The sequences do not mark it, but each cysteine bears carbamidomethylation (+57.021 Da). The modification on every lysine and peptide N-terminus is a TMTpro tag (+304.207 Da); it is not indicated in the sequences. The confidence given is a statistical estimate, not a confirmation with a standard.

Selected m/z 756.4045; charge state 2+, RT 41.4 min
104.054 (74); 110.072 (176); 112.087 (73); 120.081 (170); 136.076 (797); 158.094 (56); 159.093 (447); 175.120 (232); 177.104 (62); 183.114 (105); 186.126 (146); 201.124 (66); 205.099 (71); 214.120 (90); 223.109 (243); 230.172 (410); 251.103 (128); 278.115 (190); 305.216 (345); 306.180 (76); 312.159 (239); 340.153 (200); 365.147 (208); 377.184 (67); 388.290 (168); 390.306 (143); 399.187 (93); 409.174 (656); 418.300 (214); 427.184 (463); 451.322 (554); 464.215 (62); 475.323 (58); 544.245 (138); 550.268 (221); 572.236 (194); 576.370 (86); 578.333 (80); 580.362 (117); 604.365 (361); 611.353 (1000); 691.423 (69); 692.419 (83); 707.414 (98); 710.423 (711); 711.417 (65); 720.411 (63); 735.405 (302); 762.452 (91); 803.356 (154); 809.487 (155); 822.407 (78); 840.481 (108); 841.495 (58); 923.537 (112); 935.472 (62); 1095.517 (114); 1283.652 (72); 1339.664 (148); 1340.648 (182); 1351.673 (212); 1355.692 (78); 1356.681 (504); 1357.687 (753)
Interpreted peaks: 175.120 y1 +R; 550.268 y5; 418.300 b1 +L; 578.333 b2 +C; 691.423 b3 +L; 762.452 b4 +A; 158.094 y1-NH3; 390.306 a1; 112.087 imm(R-NH3); 120.081 imm(F); 305.216 cleaved tag
Ranked matches:
1. LCLAAEGFGNR	0.90
PTMs: only the fixed ones
Elemental formula: C59[13C]7H107N17[15N]2O19S
Calculated monoisotopic mass: 1510.7887 Da
Error: +3.8 ppm
Bond coverage: 6 of 10
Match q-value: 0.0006
Stretches of unproven order: A5-E6, G7-N10

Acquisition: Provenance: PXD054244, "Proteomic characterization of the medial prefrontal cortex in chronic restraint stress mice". This sample is of Mus musculus origin. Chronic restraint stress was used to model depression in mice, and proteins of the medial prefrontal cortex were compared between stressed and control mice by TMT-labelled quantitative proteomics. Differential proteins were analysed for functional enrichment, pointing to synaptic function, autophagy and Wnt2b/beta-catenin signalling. The sample: material: medial prefrontal cortex. The protease here was trypsin. Analysis was carried out on Orbitrap Fusion Lumos.